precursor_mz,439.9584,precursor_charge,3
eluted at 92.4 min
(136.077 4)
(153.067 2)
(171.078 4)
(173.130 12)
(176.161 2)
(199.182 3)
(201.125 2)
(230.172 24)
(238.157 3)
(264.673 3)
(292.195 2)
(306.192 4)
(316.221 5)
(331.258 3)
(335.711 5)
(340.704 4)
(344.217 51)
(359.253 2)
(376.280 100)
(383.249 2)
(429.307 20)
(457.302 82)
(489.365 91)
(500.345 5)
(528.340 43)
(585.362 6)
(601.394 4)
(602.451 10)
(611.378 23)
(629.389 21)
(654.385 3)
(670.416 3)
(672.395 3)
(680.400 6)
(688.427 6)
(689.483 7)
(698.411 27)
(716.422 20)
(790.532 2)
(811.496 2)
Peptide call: (tmt)-NLATSLLK(tmt), confident, 99%
Modifications: a TMT 6/10/11-plex tag on the N-terminus and a TMT 6/10/11-plex tag on K8 | Formula: C54[13C]8H110N12[15N]2O16 | Theoretical neutral mass: 1316.8433 Da | Precursor error: +7.6 ppm | Share of listed intensity explained: 90% | Backbone bonds with an ion: 7 of 7 | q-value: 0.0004 | From protein: Large ribosomal subunit protein bL17 (rplQ, B8G1Z5) | Organism: Desulfitobacterium hafniense | Measured neutral mass: 1316.853 Da | Residues whose order the peaks leave open: none
Peaks accounted for:
376.280 → y1
489.365 → y2
602.451 → y3
689.483 → y4
790.532 → y5
344.217 → b1
457.302 → b2
528.340 → b3
629.389 → b4
716.422 → b5
359.253 → y1-17
611.378 → b4-18
698.411 → b5-18
811.496 → b6-18
316.221 → a1
429.307 → a2
500.345 → a3
601.394 → a4
688.427 → a5
173.130 → int SL-28
201.125 → int SL
230.172 → cleaved tag

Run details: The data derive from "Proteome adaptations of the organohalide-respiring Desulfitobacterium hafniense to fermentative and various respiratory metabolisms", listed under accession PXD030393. The sample material stems from Desulfitobacterium hafniense DCB-2. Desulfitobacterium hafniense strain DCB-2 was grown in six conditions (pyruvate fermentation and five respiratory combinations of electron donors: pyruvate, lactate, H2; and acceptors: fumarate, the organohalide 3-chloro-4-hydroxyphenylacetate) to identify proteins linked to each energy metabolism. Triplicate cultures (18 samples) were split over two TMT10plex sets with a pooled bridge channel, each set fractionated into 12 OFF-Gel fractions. Sample conditions: strain: DCB-2; material: cells; extract: OFF-Gel peptide fraction; fraction: 12. The protease here was trypsin. Spectra were recorded on Orbitrap Fusion Lumos using HCD fragmentation.